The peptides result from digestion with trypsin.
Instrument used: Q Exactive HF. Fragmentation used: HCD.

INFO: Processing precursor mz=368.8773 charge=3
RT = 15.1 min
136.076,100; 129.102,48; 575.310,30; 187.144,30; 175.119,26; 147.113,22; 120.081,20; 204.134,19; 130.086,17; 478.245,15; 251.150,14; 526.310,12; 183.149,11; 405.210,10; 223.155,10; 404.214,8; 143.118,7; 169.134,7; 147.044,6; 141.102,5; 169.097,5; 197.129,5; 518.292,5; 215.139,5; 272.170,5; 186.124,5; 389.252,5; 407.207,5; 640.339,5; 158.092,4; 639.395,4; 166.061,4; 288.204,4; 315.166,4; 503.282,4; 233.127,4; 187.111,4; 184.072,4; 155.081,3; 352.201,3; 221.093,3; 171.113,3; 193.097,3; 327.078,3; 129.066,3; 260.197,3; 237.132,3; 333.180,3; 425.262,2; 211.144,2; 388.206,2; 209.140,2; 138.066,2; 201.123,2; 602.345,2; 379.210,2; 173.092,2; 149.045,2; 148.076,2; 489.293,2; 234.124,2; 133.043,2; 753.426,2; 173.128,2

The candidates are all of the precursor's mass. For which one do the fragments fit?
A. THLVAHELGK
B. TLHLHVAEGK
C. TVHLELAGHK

B, TLHLHVAEGK. Matches (b and y ions) = 4 for A, 10 for B and 2 for C.

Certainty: very strong
Fragment annotation: y1-H2O = 129.102, y1-NH3 = 130.086, y1 = 147.113, y2-H2O = 186.124, a2 = 187.144, b2-H2O = 197.129, y2 = 204.134, b2 = 215.139, y3-H2O = 315.166, y3 = 333.180, b3 = 352.201, internal-HLH = 388.206, y4 = 404.214, y5 = 503.282, b5 = 602.345, y6 = 640.339, y7 = 753.426